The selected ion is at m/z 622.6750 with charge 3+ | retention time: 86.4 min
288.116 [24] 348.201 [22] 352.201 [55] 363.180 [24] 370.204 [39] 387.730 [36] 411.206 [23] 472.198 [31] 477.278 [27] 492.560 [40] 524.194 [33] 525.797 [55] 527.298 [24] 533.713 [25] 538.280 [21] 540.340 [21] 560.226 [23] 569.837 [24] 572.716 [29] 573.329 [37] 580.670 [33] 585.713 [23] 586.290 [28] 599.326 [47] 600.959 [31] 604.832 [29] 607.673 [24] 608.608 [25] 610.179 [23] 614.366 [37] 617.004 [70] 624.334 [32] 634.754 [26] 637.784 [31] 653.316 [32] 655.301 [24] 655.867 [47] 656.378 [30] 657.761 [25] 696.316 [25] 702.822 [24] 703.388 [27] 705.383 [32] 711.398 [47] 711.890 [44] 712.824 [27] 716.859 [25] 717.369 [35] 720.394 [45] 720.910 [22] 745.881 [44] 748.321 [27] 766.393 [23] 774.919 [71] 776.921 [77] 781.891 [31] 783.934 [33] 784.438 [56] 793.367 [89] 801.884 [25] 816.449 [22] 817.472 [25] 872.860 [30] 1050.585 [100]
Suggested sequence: WLQQLFPHLC[Carbamidomethyl]LAALR (0.90)
Mods: carbamidomethylation on C10
Chemical formula: C88H136N24O19S
Precursor mass error: -5.5 ppm
Explained intensity: 31%
Bond coverage: 6 of 14
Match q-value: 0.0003
Assigned peaks:
288.116 [24][unassigned] 348.201 [22][internal PHL] 352.201 [55][y6^2] 363.180 [24][unassigned] 370.204 [39][unassigned] 387.730 [36][unassigned] 411.206 [23][b3-NH3] 472.198 [31][unassigned] 477.278 [27][y8^2] 492.560 [40][unassigned] 524.194 [33][unassigned] 525.797 [55][y9^2] 527.298 [24][unassigned] 533.713 [25][unassigned] 538.280 [21][b4-H2O] 540.340 [21][unassigned] 560.226 [23][unassigned] 569.837 [24][unassigned] 572.716 [29][unassigned] 573.329 [37][unassigned] 580.670 [33][unassigned] 585.713 [23][unassigned] 586.290 [28][unassigned] 599.326 [47][y10^2] 600.959 [31][unassigned] 604.832 [29][unassigned] 607.673 [24][unassigned] 608.608 [25][unassigned] 610.179 [23][unassigned] 614.366 [37][unassigned] 617.004 [70][p-NH3^3] 624.334 [32][unassigned] 634.754 [26][unassigned] 637.784 [31][unassigned] 653.316 [32][unassigned] 655.301 [24][unassigned] 655.867 [47][y11^2] 656.378 [30][unassigned] 657.761 [25][unassigned] 696.316 [25][unassigned] 702.822 [24][unassigned] 703.388 [27][y6] 705.383 [32][unassigned] 711.398 [47][y12-NH3^2] 711.890 [44][unassigned] 712.824 [27][unassigned] 716.859 [25][unassigned] 717.369 [35][unassigned] 720.394 [45][unassigned] 720.910 [22][unassigned] 745.881 [44][b12-NH3^2] 748.321 [27][unassigned] 766.393 [23][unassigned] 774.919 [71][unassigned] 776.921 [77][unassigned] 781.891 [31][unassigned] 783.934 [33][y13^2] 784.438 [56][y13^2 isotope] 793.367 [89][unassigned] 801.884 [25][unassigned] 816.449 [22][b6] 817.472 [25][unassigned] 872.860 [30][unassigned] 1050.585 [100][y9]

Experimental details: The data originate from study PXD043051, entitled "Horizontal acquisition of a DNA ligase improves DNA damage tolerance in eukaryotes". Sample organism: Adineta vaga. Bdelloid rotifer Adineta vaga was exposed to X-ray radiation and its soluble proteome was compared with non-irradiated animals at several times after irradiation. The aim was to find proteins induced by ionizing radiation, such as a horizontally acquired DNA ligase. Conditions of this sample: material: whole animal soluble protein extract. enzyme=trypsin. The spectra were recorded on timsTOF Pro.